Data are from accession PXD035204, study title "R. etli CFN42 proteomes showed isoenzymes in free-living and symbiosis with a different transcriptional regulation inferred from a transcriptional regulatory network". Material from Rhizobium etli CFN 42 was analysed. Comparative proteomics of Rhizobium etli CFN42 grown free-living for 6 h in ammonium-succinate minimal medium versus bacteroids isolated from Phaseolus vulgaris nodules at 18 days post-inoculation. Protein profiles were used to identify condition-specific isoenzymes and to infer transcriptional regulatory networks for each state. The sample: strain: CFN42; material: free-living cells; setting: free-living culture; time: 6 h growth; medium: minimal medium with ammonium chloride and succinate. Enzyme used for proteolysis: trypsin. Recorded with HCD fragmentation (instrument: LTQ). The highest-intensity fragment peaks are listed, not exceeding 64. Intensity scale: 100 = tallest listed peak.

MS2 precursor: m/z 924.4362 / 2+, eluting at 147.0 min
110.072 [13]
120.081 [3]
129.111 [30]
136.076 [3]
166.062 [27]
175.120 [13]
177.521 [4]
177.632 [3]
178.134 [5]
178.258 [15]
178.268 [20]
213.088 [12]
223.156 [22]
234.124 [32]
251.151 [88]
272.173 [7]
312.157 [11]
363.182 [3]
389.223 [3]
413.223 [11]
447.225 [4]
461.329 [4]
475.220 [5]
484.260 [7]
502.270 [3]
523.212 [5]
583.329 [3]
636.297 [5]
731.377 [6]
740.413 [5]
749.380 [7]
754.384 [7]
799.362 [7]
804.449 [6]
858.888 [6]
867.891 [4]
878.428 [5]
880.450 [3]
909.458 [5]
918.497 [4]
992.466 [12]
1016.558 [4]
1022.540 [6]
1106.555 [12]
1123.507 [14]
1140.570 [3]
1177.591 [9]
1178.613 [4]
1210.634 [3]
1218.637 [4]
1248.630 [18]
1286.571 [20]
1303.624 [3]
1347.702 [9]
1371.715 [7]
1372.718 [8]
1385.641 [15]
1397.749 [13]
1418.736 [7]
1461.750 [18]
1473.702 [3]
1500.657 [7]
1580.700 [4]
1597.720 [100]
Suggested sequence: LHPDVYMNELLC(+57.02)GMR, probability 0.99
Modifications: carbamidomethylation on C12; Elemental formula: C79H126N22O23S3; Calculated monoisotopic mass: 1846.8528 Da; Share of listed intensity explained: 52%; Neutral mass: 1846.858 Da; Order not shown by the fragments: G13-M14
Fragment assignments:
y1+ 175.120
y3+ 363.182
y4+ 523.212
y5+ 636.297
y6+ 749.380
y7+ 878.428
y8+ 992.466
y9+ 1123.507
y10+ 1286.571
y11+ 1385.641
y12+ 1500.657
y13+ 1597.720
y13++ 799.362
y14++ 867.891
b2+ 251.151
y13-NH3+ 1580.700
y14-H2O++ 858.888
a2+ 223.156
internal PD 213.088
internal PDV 312.157
internal PDVY 475.220
H immonium 110.072
Y immonium 136.076